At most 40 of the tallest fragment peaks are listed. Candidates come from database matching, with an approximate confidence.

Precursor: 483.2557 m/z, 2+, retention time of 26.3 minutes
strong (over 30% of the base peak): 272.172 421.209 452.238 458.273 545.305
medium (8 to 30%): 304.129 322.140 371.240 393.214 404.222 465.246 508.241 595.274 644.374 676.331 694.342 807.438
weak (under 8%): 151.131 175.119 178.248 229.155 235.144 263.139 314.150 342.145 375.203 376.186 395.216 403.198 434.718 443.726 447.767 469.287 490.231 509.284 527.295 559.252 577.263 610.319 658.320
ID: GTYVSSVPR
Reliability: very high, 99%
Mods: none
Monoisotopic mass: 964.4978 Da
Intensity explained: 82%
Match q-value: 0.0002
From protein: HLA class II histocompatibility antigen, DO alpha chain (HLA-DOA, P06340)
Protein positions: 242-250
Taxon: Homo sapiens
Observed mass: 964.497 Da
Order not shown by the fragments: G1-T2
Marked peaks: 175.119: y1, 235.144: internal-YV-CO, 263.139: internal-YV, 272.172: y2, 304.129: b3-H2O, 322.140: b3, 371.240: y3, 393.214: a4, 395.216: y7-H2O^2+, 403.198: b4-H2O, 404.222: y7^2+, 421.209: b4, 458.273: y4, 490.231: b5-H2O, 508.241: b5, 527.295: y5-H2O, 545.305: y5, 577.263: b6-H2O, 595.274: b6, 644.374: y6, 676.331: b7-H2O, 694.342: b7, 807.438: y7

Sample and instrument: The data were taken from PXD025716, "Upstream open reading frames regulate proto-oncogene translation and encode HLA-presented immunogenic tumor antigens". Sample: Homo sapiens. Note that the peptides were measured with no protease digestion. How were the ions fragmented? By CID.